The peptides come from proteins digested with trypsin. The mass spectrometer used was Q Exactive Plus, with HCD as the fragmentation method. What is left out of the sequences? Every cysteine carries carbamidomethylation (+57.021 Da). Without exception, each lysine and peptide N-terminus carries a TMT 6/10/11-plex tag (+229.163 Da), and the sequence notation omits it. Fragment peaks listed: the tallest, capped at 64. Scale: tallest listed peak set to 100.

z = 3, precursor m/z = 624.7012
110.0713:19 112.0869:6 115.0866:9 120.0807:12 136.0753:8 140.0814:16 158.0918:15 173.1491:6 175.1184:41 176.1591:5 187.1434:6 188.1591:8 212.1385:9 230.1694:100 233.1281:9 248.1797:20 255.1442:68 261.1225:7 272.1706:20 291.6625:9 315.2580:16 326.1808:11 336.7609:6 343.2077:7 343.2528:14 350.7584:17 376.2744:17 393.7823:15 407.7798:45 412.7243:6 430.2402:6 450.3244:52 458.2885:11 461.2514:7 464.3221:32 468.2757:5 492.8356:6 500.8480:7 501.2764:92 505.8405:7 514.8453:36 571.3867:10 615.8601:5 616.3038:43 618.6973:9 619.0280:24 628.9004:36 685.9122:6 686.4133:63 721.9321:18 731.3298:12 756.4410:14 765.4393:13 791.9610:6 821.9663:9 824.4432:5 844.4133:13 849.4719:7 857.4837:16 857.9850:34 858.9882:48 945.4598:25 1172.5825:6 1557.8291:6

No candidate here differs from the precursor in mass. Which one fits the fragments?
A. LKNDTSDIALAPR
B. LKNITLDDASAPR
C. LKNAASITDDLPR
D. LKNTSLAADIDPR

B - LKNITLDDASAPR. Match counts for b and y ions: 8 for A, 19 for B, 7 for C and 7 for D.

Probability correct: 99%
Assignments:
- y1, 175.1184
- y2, 272.1706
- y3, 343.2077
- y4, 430.2402
- y5, 501.2764
- y6, 616.3038
- y7, 731.3298
- y8, 844.4133
- y9, 945.4598
- y11, 1172.5825
- b1, 343.2528
- b2++, 350.7584
- b3++, 407.7798
- b4++, 464.3221
- b5++, 514.8453
- b6++, 571.3867
- b7++, 628.9004
- b8++, 686.4133
- b9++, 721.9321
- y1-NH3, 158.0918
- y2-NH3, 255.1442
- y3-NH3, 326.1808
- b5-H2O++, 505.8405
- b10-H2O++, 756.4410
- b11-H2O++, 791.9610
- a1, 315.2580
- parent-H2O+++, 618.6973
- parent-NH3+++, 619.0280
- imm(R-NH3), 112.0869
- intact tag, 230.1694